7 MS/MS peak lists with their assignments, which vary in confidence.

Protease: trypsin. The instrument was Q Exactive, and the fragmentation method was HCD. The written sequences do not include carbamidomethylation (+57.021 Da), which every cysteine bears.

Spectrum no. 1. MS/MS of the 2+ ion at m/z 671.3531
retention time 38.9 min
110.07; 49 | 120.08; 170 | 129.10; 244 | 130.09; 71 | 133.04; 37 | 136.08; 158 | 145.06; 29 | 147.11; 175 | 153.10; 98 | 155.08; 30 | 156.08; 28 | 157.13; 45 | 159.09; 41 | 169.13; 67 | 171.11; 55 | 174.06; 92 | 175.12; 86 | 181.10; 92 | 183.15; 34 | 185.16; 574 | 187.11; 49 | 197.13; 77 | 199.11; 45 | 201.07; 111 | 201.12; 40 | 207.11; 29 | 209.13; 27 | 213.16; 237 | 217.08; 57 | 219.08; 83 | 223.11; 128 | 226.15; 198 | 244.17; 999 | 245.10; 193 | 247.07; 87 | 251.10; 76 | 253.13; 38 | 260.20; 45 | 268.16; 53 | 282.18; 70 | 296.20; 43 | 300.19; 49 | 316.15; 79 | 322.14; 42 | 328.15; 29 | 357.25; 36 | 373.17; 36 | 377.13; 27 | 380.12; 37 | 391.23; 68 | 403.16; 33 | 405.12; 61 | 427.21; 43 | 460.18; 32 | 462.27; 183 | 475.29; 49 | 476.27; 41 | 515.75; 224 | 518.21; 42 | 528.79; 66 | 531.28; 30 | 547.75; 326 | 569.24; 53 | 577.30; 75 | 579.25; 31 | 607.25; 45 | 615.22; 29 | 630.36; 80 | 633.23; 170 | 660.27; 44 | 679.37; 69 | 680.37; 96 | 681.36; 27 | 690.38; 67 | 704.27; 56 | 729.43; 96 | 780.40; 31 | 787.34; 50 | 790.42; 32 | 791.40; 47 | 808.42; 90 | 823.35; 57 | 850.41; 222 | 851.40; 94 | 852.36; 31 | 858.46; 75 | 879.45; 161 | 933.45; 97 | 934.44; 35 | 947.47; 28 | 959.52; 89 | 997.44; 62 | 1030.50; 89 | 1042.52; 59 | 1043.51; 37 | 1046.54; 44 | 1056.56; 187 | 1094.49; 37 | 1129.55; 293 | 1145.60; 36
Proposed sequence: IVSYAQ[Deamidated]GFSQLK
Posterior probability: 50%
Other contenders: IVSYAQGFSQ[Deamidated]LK - 45%
Localization is not certain.
Fragment annotation (top candidate): 120.08 imm(F), 129.10 y1-H2O, 130.09 y1-NH3, 136.08 imm(Y), 147.11 y1, 185.16 a2, 213.16 b2, 260.20 y2, 282.18 b3-H2O, 300.19 b3, 322.14 SYA internal, 475.29 y4, 679.37 y6, 790.42 y7-H2O, 791.40 y7-NH3, 808.42 y7, 879.45 y8, 1042.52 y9, 1129.55 y10

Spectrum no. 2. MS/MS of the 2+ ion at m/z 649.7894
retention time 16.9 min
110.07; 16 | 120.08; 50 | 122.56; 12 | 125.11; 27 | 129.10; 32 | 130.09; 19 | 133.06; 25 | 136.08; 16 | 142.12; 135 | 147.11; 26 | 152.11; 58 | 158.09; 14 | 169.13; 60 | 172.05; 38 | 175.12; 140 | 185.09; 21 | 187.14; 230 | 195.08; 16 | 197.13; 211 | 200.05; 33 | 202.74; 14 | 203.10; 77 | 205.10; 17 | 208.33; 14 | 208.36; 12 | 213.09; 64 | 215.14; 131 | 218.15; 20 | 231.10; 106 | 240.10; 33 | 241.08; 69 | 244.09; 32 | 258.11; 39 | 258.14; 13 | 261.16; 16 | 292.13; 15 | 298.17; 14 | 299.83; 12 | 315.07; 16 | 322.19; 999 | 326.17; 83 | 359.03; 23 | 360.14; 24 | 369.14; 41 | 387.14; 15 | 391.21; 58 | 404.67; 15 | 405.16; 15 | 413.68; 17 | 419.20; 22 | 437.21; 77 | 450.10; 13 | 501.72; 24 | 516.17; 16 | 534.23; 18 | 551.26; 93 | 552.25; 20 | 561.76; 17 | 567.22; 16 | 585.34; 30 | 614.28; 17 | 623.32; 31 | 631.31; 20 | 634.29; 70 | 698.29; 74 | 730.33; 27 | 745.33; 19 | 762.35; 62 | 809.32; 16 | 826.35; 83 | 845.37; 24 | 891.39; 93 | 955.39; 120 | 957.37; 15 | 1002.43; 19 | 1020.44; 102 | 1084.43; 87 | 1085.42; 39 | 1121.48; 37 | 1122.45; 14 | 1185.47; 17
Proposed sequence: LTEEQM[Oxidation]NN[Deamidated]FR
Posterior probability: 99%
Mods: oxidation on M6 and deamidation on N8
Chemical formula: C53H83N15O21S
Monoisotopic mass: 1297.5609 Da
Cleavages seen: 9 of 9
Order taken from the database: none
Fragment annotation: 120.08 imm(F), 158.09 y1-NH3, 175.12 y1, 187.14 a2, 197.13 b2-H2O, 203.10 TE-CO internal, 213.09 TE-H2O internal, 215.14 b2, 231.10 TE internal, 240.10 EQ-H2O internal, 258.11 EQ internal, 322.19 y2, 326.17 b3-H2O, 360.14 TEE internal, 405.16 y6-NH3++, 413.68 y6++, 419.20 y3-H2O, 437.21 y3, 534.23 y4-NH3, 551.26 y4, 634.29 y5-CH4SO, 698.29 y5, 762.35 y6-CH4SO, 809.32 y6-NH3, 826.35 y6, 891.39 y7-CH4SO, 955.39 y7, 1020.44 y8-CH4SO, 1084.43 y8, 1121.48 y9-CH4SO, 1185.47 y9

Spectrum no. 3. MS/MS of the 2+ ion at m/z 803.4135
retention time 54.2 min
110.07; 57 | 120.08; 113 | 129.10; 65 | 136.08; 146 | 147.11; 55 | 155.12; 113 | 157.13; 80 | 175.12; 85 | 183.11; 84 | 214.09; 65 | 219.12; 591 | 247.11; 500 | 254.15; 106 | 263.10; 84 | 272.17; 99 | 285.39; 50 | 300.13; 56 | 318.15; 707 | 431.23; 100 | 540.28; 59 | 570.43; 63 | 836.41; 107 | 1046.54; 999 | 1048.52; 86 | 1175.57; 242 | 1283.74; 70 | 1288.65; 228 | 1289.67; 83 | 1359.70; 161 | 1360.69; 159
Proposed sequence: M[Oxidation]VALEPITW[Oxidation]FNPR
Posterior probability: 70%
Fragment annotation: 120.08 imm(F), 175.12 y1, 183.11 b2-CH4SO, 219.12 a2, 247.11 b2, 254.15 b3-CH4SO, 272.17 y2, 300.13 b3-H2O, 318.15 b3, 431.23 b4, 836.41 y6, 1046.54 y8, 1175.57 y9, 1359.70 y11

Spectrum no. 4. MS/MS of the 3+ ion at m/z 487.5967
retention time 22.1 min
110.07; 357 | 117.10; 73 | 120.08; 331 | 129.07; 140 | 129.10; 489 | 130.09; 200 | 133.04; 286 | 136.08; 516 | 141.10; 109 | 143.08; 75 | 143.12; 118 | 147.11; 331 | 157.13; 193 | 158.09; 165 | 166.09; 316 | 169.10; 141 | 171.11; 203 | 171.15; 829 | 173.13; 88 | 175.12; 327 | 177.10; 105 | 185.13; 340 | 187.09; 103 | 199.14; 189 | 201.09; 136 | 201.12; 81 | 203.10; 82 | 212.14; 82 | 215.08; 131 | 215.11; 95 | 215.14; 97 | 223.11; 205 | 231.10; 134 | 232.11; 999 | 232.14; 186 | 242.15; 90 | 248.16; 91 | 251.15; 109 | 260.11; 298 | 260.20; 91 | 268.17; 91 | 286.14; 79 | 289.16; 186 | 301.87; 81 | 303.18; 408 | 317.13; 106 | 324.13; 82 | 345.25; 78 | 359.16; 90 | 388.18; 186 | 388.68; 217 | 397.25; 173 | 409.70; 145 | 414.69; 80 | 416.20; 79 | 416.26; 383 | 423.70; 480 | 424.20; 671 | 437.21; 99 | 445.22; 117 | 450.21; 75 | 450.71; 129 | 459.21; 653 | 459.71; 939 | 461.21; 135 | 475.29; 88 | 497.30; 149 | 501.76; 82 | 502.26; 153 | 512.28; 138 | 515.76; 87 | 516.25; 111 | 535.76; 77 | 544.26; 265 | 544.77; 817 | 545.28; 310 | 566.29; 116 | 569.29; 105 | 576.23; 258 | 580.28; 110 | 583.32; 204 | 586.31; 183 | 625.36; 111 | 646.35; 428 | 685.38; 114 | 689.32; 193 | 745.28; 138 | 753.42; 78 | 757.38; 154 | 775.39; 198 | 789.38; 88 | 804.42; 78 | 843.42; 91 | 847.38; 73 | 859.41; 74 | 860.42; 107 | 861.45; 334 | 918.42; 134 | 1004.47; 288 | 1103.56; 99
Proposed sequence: KVTEQVETELAGR isolated at M+1
Posterior probability: 90%
Mods: none
Chemical formula: C61H106N18O23
Monoisotopic mass: 1458.7678 Da
Cleavages seen: 9 of 12
Order taken from the database: K1-T3, T8-E9
Fragment annotation: 158.09 y1-NH3, 175.12 y1, 215.11 y2-NH3, 232.14 y2, 303.18 y3, 416.26 y4, 501.76 y9++, 502.26 y9++ iso1, 566.29 y10++, 569.29 b5-NH3, 586.31 b5, 646.35 y6, 685.38 b6, 757.38 y7-H2O, 775.39 y7

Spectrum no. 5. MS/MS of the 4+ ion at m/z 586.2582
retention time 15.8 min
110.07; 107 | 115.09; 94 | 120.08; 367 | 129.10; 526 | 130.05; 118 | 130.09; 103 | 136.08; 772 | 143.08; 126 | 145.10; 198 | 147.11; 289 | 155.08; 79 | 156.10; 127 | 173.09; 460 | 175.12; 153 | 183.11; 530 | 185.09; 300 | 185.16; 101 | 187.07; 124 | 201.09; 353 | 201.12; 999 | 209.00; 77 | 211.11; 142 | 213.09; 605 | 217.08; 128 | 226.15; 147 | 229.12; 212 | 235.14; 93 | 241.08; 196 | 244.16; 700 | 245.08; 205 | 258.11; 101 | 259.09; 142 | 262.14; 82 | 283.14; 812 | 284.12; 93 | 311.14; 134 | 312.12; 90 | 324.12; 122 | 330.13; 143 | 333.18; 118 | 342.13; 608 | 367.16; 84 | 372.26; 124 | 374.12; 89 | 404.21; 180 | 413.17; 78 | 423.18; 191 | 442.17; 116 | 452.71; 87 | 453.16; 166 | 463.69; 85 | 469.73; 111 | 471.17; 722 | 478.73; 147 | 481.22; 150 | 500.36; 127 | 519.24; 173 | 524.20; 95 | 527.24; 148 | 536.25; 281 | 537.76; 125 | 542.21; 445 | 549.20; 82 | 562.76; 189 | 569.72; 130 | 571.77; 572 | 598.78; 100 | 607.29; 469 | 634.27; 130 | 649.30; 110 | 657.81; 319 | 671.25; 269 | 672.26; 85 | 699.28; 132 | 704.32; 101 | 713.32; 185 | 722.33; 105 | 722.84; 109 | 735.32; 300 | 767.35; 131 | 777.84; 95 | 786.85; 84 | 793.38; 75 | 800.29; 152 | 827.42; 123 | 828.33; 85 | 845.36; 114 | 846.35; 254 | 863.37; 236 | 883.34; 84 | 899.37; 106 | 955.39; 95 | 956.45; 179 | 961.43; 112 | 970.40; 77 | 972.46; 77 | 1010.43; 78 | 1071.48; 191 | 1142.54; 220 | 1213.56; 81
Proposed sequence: EVPDEEAEETAADED[Dehydrated]DDKKPK
Posterior probability: 30%
Other contenders: EVPDEEAEETAADEDD[Dehydrated]DKKPK - 30%; EVPDEEAEETAADEDDD[Dehydrated]KKPK - 30%
Localization is not certain.
Fragment annotation (top candidate): 129.10 y1-H2O, 130.09 y1-NH3, 147.11 y1, 201.12 a2, 211.11 b2-H2O, 226.15 y2-H2O, 229.12 b2, 244.16 y2, 258.11 AAD internal, 312.12 EEA-H2O internal, 324.12 PDE-H2O internal, 330.13 EEA internal, 342.13 PDE internal, 372.26 y3, 374.12 DEE internal, 423.18 b4-H2O, 469.73 y8-H2O++, 471.17 PDEE internal, 478.73 y8++, 500.36 y4, 527.24 y9-H2O++, 536.25 y9++, 542.21 PDEEA internal, 562.76 y10-H2O++, 571.77 y10++, 598.78 y11-NH3++, 607.29 y11++, 649.30 y12-NH3++, 657.81 y12++, 671.25 PDEEAE internal, 699.28 b6, 713.32 y13-H2O++, 722.33 y13++, 722.84 y13++ iso1, 777.84 y14-H2O++, 786.85 y14++, 827.42 y7, 899.37 b8, 956.45 y8, 1071.48 y9, 1142.54 y10, 1213.56 y11

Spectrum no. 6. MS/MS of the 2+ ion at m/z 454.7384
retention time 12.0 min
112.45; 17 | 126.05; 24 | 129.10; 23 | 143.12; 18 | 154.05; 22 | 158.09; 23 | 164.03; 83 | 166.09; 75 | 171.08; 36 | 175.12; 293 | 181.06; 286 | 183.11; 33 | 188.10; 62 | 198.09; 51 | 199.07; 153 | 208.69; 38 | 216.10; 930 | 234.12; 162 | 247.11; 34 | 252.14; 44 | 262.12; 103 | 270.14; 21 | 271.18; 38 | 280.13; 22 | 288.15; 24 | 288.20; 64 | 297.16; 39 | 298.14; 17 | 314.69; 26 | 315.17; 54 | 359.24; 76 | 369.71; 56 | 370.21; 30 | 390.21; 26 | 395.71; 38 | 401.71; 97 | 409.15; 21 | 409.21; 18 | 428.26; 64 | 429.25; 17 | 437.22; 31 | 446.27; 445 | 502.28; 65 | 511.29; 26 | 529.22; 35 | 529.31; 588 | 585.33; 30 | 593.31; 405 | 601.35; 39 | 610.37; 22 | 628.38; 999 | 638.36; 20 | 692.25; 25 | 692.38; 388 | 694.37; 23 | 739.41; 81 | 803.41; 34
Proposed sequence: SQVM[Oxidation]SAIR isolated at M+1
Posterior probability: 99%
Mods: oxidation on M4
Chemical formula: C36H66N12O13S
Monoisotopic mass: 906.4593 Da
Cleavages seen: 6 of 7
Order taken from the database: S1-Q2
Fragment annotation: 158.09 y1-NH3, 175.12 y1, 188.10 a2, 198.09 b2-H2O, 199.07 b2-NH3, 216.10 b2, 247.11 VM[Oxidation] internal, 271.18 y2-NH3, 288.15 y5-H2O++, 288.20 y2, 297.16 y5++, 298.14 b3-NH3, 315.17 b3, 359.24 y3, 401.71 y7-H2O++, 428.26 y4-H2O, 446.27 y4, 529.31 y5-CH4SO, 593.31 y5, 628.38 y6-CH4SO, 692.38 y6, 803.41 y7-NH3

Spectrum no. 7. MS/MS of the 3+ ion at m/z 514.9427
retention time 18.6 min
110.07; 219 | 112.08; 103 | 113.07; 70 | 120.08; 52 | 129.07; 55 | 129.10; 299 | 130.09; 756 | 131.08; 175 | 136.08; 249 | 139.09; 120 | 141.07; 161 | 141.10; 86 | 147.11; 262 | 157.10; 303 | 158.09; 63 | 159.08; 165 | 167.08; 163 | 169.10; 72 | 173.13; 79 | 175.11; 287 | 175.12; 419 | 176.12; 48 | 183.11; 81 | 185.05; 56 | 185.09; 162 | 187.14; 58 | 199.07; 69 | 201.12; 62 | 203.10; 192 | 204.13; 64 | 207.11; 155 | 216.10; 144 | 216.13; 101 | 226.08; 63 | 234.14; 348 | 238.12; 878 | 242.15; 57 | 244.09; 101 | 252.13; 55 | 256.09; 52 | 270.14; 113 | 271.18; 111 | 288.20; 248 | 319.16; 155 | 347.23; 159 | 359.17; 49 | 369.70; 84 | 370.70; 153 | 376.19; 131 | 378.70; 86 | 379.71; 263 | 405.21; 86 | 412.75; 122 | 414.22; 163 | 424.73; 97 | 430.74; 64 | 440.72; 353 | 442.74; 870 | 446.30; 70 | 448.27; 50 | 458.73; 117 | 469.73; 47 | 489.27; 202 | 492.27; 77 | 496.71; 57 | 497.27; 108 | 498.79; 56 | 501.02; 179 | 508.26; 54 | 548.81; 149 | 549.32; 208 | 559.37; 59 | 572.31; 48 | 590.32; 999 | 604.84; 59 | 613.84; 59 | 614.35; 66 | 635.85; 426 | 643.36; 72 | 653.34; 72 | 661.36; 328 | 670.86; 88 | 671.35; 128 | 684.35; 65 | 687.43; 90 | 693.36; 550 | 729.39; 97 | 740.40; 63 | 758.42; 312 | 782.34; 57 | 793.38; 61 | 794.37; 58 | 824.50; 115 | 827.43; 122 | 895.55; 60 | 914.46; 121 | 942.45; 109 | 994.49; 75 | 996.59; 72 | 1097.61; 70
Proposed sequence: TTNETTAHQLVLSK
Posterior probability: 99%
Mods: none
Chemical formula: C65H111N19O24
Monoisotopic mass: 1541.8049 Da
Cleavages seen: 12 of 13
Order taken from the database: none
Fragment annotation: 110.07 imm(H), 129.10 y1-H2O, 130.09 y1-NH3, 147.11 y1, 175.11 a2, 185.09 b2-H2O, 203.10 b2, 216.13 y2-H2O, 234.14 y2, 347.23 y3, 412.75 y7++, 446.30 y4, 448.27 y8++, 498.79 y9++, 549.32 y10++, 559.37 y5, 604.84 y11-H2O++, 613.84 y11++, 670.86 y12++, 687.43 y6, 824.50 y7, 895.55 y8, 996.59 y9, 1097.61 y10